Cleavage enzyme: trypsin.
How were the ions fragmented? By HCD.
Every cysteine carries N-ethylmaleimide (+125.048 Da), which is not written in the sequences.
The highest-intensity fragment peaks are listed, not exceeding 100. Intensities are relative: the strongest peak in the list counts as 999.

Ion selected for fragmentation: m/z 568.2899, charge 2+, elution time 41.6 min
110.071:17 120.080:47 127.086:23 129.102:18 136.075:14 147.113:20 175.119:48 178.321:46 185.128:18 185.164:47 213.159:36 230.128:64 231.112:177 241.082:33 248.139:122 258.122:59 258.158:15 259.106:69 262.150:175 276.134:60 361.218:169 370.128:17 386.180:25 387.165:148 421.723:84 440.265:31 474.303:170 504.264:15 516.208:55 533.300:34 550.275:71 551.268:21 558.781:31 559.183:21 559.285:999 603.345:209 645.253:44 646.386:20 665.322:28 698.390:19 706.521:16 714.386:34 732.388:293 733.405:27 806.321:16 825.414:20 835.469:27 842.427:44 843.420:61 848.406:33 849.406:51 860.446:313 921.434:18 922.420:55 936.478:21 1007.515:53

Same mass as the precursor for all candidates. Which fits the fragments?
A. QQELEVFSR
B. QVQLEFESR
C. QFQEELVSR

Candidate C: QFQEELVSR. The b and y ion matches total 4 for A, 4 for B and 10 for C.

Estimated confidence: 99%
Peak annotations: [(559.285, "parent-18^2+"), (860.446, "y7"), (732.388, "y6"), (603.345, "y5"), (262.150, "y2"), (474.303, "y4"), (361.218, "y3"), (387.165, "b3-17"), (248.139, "a2"), (421.723, "y7-18^2+"), (259.106, "b2-17"), (843.420, "y7-17"), (276.134, "b2"), (258.122, "b2-18"), (516.208, "b4-17"), (1007.515, "y8"), (175.119, "y1"), (120.080, "imm(F)"), (185.164, "internal LV-28"), (645.253, "b5-17"), (213.159, "internal LV"), (386.180, "b3-18"), (504.264, "y8^2+")]